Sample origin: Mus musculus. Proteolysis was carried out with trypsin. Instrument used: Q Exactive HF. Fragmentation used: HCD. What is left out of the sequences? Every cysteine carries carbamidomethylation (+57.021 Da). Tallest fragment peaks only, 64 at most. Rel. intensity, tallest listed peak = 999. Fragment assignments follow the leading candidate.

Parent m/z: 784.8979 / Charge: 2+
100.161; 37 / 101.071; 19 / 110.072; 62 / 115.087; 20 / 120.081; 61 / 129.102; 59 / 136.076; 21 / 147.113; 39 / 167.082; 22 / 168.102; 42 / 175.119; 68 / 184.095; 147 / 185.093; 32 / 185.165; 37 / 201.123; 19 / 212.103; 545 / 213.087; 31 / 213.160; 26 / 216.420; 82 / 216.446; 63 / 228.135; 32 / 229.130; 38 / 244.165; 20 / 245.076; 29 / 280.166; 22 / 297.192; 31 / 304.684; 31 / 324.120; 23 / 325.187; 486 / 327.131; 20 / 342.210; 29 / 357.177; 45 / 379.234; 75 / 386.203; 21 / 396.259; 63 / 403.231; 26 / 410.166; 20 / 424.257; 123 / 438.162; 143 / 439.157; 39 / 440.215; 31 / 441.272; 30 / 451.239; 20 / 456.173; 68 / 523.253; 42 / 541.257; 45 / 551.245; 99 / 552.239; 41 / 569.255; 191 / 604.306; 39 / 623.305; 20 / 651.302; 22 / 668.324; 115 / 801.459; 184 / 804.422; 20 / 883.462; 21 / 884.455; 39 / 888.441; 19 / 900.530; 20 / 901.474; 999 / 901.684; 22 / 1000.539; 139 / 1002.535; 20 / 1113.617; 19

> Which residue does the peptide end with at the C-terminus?
R (arginine).

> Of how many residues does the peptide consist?
13 residues in total.

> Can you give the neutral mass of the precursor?
A neutral mass of 1567.781 Da follows from (m/z − 1.00728) × 2.

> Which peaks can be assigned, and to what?
y1 +R = 175.119, y2 +K[Succinyl] = 403.231, y4 +SN = 604.306, y6 +SI = 804.422, y7 +P = 901.474, y7^2 = 451.239, y8 +V = 1000.539, y9 +L = 1113.617, b2 +ED = 245.076, b4 +PN = 456.173, b5 +L = 569.255, b6 +V = 668.324, y2-17 = 386.203, y7-18 = 883.462, y7-17 = 884.455, b3-18 = 324.120, b4-18 = 438.162, b5-18 = 551.245, b6-17 = 651.302, int(PS-18) = 167.082, int(PS) = 185.093, int(LV-28) = 185.165, int(SI) = 201.123, int(PN) = 212.103, int(DP) = 213.087, int(LV) = 213.160, int(NL) = 228.135, int(PNL) = 325.187, int(DPN) = 327.131, int(PNLV) = 424.257, int(DPNL) = 440.215

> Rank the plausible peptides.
{"EDPNLVPSISNK[Succinyl]R": 0.99}

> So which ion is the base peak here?
m/z 901.474 represents y7, namely the last 7 residues (PSISNKR), charge 1+.

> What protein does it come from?
Cytochrome c oxidase subunit 5B, mitochondrial (Cox5b, P19536), residues 74 to 86; the same sequence is also encoded elsewhere (other genes: 1).

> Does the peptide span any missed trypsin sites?
No missed sites.